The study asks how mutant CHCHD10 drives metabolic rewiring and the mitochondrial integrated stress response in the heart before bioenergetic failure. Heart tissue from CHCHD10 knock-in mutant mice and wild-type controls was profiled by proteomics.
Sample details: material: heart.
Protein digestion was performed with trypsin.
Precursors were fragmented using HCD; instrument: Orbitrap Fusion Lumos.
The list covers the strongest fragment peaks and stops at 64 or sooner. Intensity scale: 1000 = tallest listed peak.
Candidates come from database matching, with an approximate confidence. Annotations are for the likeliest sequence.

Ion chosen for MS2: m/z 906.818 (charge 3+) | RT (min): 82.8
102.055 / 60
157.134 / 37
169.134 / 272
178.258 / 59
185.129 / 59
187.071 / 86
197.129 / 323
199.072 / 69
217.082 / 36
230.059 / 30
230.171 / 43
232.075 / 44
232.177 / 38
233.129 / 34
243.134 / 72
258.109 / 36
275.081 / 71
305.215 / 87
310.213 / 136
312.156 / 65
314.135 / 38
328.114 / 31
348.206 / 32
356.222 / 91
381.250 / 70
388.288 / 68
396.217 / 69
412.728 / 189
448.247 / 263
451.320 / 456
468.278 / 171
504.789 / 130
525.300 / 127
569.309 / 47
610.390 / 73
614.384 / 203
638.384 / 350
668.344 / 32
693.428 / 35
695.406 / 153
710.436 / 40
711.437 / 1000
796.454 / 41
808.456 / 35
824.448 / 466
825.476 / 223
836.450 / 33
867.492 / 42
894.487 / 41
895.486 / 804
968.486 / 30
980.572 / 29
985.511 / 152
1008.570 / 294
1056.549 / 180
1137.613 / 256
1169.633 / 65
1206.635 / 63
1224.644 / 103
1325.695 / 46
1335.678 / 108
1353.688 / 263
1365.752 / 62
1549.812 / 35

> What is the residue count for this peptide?
Length: 19 residues.

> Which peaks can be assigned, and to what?
- y3, 711.437
- b6, 895.486
- b5, 824.448
- y1, 451.320
- b3, 638.384
- internal PV, 197.129
- b7, 1008.570
- internal PV-CO, 169.134
- b10, 1353.688
- b8, 1137.613
- y4, 825.476
- y2, 614.384
- y6, 1056.549
- b1, 468.278
- b4, 695.406
- y5, 985.511
- internal PVI, 310.213
- b2, 525.300
- b10-H2O, 1335.678
- b9, 1224.644
- y3++, 356.222
- tag ion, 305.215
- internal GE, 187.071
- a3, 610.390
- internal LE, 243.134
- internal C(cam)N, 275.081
- internal PVIA, 381.250
- internal ES-H2O, 199.072
- y7, 1169.633
- b9-H2O, 1206.635
- y9, 1365.752
- immonium E, 102.055
- internal AL, 185.129
- a10, 1325.695
- internal AC(cam), 232.075
- a6, 867.492
- a5, 796.454
- internal SEP, 314.135
- internal AL-CO, 157.134
- internal ES, 217.082
- internal GEA, 258.109
- b12, 1549.812
- y3-H2O, 693.428
- y4-NH3, 808.456
- y5-NH3, 968.486
- a7, 980.572

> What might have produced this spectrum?
(tmtpro)-YGIGEALESEPVIAC(cam)NPYK(tmtpro) [0.99]